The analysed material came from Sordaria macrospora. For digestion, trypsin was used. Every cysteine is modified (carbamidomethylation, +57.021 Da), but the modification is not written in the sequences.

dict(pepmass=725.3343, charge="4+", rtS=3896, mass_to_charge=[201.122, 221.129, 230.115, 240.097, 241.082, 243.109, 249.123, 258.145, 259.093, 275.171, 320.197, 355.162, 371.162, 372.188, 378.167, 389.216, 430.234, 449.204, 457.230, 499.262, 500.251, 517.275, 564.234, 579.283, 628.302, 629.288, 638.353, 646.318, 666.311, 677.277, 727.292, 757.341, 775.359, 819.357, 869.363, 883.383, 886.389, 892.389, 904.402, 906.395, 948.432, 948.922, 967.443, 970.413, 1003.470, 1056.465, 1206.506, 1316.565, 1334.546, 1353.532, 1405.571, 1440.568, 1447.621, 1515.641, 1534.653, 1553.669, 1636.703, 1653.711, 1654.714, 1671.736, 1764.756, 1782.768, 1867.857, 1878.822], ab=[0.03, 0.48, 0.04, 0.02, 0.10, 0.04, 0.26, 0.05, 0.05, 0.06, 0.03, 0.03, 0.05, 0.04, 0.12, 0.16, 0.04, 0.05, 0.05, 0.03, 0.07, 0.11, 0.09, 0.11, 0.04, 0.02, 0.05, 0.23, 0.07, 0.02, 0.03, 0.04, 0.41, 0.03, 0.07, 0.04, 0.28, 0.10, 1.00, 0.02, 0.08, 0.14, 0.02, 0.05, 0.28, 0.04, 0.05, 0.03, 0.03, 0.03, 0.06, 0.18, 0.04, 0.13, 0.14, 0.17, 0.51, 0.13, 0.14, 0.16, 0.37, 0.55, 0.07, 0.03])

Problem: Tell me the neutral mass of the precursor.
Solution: Neutral mass = 4 × (m/z − 1.00728) = 2897.308 Da.

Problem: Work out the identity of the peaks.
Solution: {"275.17": "y2", "389.22": "y3", "517.28": "y4", "646.32": "y5", "775.36": "y6", "904.40": "y7", "1003.47": "y8", "249.12": "b2", "378.17": "b3", "449.20": "b4", "564.23": "b5", "727.29": "b6", "970.41": "b8", "1353.53": "b11", "677.28": "b11^2", "1440.57": "b12", "1553.67": "b13", "1654.71": "b14", "1782.77": "b15", "948.43": "b16^2", "258.15": "y2-NH3", "372.19": "y3-NH3", "499.26": "y4-H2O", "500.25": "y4-NH3", "628.30": "y5-H2O", "629.29": "y5-NH3", "757.34": "y6-H2O", "886.39": "y7-H2O", "1636.70": "b14-H2O", "1764.76": "b15-H2O", "883.38": "b15-NH3^2", "1878.82": "b16-NH3", "221.13": "a2", "201.12": "internal SL", "230.12": "internal TQ", "241.08": "internal EE-H2O", "243.11": "internal QN", "259.09": "internal EE", "430.23": "internal SLTQ"}

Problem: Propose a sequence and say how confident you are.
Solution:
#1 TFEADYKDMHDSLTQLVEEEQNQK	0.99

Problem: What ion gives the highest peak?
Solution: The peak at m/z 904.402 comes from y7, that is, the last 7 residues (EEEQNQK), charge 1+.